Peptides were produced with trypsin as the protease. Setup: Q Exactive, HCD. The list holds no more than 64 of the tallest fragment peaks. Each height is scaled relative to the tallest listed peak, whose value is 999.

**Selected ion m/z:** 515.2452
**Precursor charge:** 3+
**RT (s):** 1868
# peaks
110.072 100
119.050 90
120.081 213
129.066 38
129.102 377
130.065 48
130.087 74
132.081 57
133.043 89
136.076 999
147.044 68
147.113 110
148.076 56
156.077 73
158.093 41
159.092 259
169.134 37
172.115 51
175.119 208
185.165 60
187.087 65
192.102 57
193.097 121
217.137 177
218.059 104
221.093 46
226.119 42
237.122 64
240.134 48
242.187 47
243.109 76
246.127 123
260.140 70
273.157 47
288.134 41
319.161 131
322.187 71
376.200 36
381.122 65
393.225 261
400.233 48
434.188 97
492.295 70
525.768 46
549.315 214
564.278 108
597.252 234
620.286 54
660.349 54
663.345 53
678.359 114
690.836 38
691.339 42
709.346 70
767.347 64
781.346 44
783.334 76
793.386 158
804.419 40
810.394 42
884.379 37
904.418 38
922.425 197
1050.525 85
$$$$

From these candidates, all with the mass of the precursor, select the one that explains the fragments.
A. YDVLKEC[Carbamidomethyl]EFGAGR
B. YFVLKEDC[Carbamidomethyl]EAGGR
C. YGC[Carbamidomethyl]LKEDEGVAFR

Option C, YGC[Carbamidomethyl]LKEDEGVAFR. b and y ion matches: 2 for A, 2 for B and 13 for C.

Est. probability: 99%
Annotated peaks:
y1	175.12
y2	322.19
y3	393.23
y4	492.30
y5	549.32
y6	678.36
y7	793.39
y8	922.43
y9	1050.53
y9(2+)	525.77
y12(2+)	690.84
b2	221.09
b3	381.12
y1-NH3	158.09
y3-NH3	376.20
y6-H2O	660.35
y8-H2O	904.42
a2	193.10
int GC[Carbamidomethyl]	218.06
int LK	242.19
immonium F	120.08
immonium C(cam)	133.04
immonium Y	136.08
y12(2+)+i	691.34